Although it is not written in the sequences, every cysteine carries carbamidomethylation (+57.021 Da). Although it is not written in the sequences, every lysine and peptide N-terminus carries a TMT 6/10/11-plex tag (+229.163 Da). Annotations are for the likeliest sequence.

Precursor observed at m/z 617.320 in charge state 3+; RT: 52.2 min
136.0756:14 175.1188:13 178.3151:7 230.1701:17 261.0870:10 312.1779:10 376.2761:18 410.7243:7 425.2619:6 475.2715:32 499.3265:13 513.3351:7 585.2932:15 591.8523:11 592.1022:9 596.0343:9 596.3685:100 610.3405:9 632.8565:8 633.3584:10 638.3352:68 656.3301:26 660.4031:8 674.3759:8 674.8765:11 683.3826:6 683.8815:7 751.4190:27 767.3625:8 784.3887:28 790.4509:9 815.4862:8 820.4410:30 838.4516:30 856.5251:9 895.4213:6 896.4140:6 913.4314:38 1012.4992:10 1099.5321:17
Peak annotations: 175.12 = y1; 312.18 = y2; 425.26 = y3; 585.29 = y4; 656.33 = y5; 784.39 = y6; 913.43 = y7; 1012.50 = y8; 1099.53 = y9; 475.27 = b3; 638.34 = b4; 751.42 = b5; 838.45 = b6; 895.42 = y7-H2O; 820.44 = b6-H2O; 610.34 = a4; 136.08 = Imm-Y; 230.17 = cleaved tag
Proposed peptide: SSAYLSVEQACIHR
Est. probability: 0.99
PTMs: only the fixed ones; Calculated monoisotopic mass: 1848.9355 Da; Matched intensity: 57%; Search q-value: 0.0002

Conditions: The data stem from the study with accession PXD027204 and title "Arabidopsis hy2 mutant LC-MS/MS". The sample was taken from Arabidopsis thaliana. Recorded for this sample: strain: Col-4; material: seedlings; genotype: wild type; medium: half-strength Murashige and Skoog, 1% sucrose, agar; fraction: 5. Proteolysis: trypsin. Setup: Orbitrap Fusion Lumos, HCD.